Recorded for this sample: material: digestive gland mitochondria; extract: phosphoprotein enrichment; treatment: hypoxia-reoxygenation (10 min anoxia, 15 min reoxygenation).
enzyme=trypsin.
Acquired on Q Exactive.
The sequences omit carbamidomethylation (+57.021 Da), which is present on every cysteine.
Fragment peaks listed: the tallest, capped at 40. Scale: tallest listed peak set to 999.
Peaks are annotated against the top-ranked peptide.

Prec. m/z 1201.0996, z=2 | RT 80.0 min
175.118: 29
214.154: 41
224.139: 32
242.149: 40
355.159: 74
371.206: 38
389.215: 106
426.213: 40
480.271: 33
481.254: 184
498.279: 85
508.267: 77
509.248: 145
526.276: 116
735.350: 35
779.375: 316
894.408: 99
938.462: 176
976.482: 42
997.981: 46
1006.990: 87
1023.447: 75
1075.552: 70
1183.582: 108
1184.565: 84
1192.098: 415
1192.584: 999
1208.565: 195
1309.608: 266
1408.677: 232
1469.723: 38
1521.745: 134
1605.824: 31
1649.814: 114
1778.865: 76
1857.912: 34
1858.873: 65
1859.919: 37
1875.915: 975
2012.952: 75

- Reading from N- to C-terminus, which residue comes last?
  Arginine, symbol R.

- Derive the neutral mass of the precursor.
  It comes to 2400.185 Da, via (m/z − 1.00728) × 2.

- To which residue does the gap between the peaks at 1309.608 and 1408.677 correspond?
  A difference of 99.069 is observed; it matches valine (V), residue mass 99.068.

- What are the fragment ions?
    175.118 y1 +R
  779.375 y7
  894.408 y8 +D
  1023.447 y9 +E
  1208.565 y11 +GK
  1309.608 y12 +T
  1408.677 y13 +V
  1521.745 y14 +L
  1649.814 y15 +Q
  1778.865 y16 +E
  1875.915 y17 +P
  938.462 y17²⁺
  2012.952 y18 +H
  1006.990 y18²⁺
  242.149 b2 +QL
  389.215 b3 +F
  526.276 b4 +H
  1857.912 y17-H2O
  1858.873 y17-NH3
  997.981 y18-H2O²⁺
  224.139 b2-H2O
  371.206 b3-H2O
  508.267 b4-H2O
  509.248 b4-NH3
  735.350 b6-NH3
  976.482 b8-NH3
  1075.552 b9-NH3
  214.154 a2
  498.279 a4
  1192.098 precursor-H2O²⁺
  1192.584 precursor-NH3²⁺
  355.159 internal PEQ

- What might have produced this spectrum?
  {"QLFHPEQLVTGKEDAANNYAR": 0.99}

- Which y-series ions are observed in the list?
  y1, y7, y8, y9, y11, y12, y13, y14, y15, y16, y17 and y18.

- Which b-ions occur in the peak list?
  b2, b3 and b4.